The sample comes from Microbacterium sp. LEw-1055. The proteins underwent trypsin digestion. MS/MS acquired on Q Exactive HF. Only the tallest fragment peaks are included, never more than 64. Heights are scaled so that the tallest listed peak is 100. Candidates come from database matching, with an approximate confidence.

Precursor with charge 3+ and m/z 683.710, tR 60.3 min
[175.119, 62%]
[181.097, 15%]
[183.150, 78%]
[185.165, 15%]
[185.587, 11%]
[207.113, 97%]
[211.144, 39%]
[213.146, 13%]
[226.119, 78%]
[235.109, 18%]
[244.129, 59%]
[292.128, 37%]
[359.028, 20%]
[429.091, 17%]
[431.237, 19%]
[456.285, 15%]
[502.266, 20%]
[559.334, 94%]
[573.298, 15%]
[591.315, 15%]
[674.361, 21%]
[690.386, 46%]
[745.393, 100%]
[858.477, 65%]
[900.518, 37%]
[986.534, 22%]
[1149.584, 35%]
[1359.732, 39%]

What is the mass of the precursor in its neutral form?
The expression (m/z − 1.00728) × 3 evaluates to 2048.108 Da.

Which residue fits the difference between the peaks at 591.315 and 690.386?
The residue mass of valine (V) is 99.068, which matches the gap of 99.071.

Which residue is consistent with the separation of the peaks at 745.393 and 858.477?
gap=113.084; residue=leucine or isoleucine (L/I); residue mass=113.084

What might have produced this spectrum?
* AYDKLVPIYQIADKQQR | 99%

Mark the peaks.
175.119 → y1
431.237 → y3
559.334 → y4
674.361 → y5
745.393 → y6
858.477 → y7
986.534 → y8
1149.584 → y9
1359.732 → y11
235.109 → b2
591.315 → b5
690.386 → b6
900.518 → b8
573.298 → b5-H2O
207.113 → a2
183.150 → internal PI-CO
211.144 → internal PI
244.129 → internal DK
292.128 → internal YQ
456.285 → internal DKLV
502.266 → internal PIYQ

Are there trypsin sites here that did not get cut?
2, C-terminal to K4 and K14.

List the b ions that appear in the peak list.
b2, b5, b6 and b8.